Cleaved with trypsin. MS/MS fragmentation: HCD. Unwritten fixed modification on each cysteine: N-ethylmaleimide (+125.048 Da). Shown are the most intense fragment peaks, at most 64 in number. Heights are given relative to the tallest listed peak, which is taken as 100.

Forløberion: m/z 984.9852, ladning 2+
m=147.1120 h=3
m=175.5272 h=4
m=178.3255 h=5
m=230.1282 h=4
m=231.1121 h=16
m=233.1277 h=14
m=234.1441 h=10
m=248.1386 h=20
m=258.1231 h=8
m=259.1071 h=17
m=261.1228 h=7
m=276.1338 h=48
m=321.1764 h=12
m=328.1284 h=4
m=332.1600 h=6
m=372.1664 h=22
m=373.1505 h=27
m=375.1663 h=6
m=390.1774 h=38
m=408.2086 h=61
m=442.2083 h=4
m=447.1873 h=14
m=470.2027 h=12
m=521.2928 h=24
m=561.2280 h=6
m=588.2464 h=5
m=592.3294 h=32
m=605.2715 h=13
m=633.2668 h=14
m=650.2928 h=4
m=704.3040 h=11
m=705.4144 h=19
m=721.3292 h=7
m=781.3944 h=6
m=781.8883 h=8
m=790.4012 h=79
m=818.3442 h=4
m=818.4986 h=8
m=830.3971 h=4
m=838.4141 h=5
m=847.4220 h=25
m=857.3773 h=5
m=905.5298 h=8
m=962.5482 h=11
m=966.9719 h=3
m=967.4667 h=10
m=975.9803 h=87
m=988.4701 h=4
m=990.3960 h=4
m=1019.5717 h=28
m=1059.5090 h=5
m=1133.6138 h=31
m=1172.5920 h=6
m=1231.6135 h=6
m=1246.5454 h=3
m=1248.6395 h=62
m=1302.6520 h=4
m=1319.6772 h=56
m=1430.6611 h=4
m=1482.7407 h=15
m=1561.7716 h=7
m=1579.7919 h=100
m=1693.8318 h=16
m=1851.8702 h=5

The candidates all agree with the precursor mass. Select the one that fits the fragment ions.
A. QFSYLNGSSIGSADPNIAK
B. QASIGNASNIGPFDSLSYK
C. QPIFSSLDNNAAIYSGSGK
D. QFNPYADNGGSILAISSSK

Final answer: D, QFNPYADNGGSILAISSSK.

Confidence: 99%
Peak annotations:
y(1) 147.1120
PY-28 internal 233.1277
y(2) 234.1441
a(2) 248.1386
b(2)-18 258.1231
b(2)-17 259.1071
PY internal 261.1228
b(2) 276.1338
y(3) 321.1764
PYA internal 332.1600
b(3)-18 372.1664
b(3)-17 373.1505
NPY internal 375.1663
b(3) 390.1774
y(4) 408.2086
PYAD internal 447.1873
b(4)-17 470.2027
y(5) 521.2928
PYADN internal 561.2280
y(6) 592.3294
b(5)-17 633.2668
b(5) 650.2928
b(6)-17 704.3040
y(7) 705.4144
b(6) 721.3292
y(16)-18(2+) 781.3944
y(16)-17(2+) 781.8883
y(16)(2+) 790.4012
b(7)-18 818.3442
y(8) 818.4986
y(17)-18(2+) 838.4141
y(17)(2+) 847.4220
y(9) 905.5298
y(10) 962.5482
parent-18(2+) 975.9803
b(9)-17 990.3960
y(11) 1019.5717
y(12) 1133.6138
y(13)-17 1231.6135
b(12)-18 1246.5454
y(13) 1248.6395
y(14)-17 1302.6520
y(14) 1319.6772
b(14)-18 1430.6611
y(15) 1482.7407
b(15) 1561.7716
y(16) 1579.7919
y(17) 1693.8318